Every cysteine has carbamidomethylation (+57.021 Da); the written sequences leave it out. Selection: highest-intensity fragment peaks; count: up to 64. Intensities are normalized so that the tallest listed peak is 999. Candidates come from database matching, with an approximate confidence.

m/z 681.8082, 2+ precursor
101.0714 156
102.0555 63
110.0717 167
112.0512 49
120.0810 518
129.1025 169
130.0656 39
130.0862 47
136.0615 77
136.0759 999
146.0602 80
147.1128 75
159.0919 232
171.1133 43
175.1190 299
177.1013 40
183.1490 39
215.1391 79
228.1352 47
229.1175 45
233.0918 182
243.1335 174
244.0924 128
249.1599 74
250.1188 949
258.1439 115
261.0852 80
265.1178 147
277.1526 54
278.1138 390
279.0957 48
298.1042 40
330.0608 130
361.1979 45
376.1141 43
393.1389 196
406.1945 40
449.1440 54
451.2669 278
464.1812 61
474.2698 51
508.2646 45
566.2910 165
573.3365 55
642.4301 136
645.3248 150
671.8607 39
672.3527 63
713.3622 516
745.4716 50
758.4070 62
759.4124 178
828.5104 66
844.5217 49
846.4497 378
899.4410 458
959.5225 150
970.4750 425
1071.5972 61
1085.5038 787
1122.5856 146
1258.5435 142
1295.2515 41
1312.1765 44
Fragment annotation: immonium F = 120.0810; immonium Y = 136.0759; immonium W = 159.0919; y1 = 175.1190; internal-YL-CO = 249.1599; a2 = 250.1188; b2-NH3 = 261.0852; internal-YL = 277.1526; b2 = 278.1138; internal-YD = 279.0957; b3-NH3 = 376.1141; b3 = 393.1389; y3 = 451.2669; b4 = 464.1812; y4 = 566.2910; y5 = 713.3622; y6 = 899.4410; y7 = 970.4750; y8 = 1085.5038
Candidate: NYDAWFDYLR, very high
PTMs: none
Chemical formula: C65H83N15O18
Residues the ladder does not order: N1-Y2, Y8-L9

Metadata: The sample was prepared from Homo sapiens. Method used for fragmentation: HCD.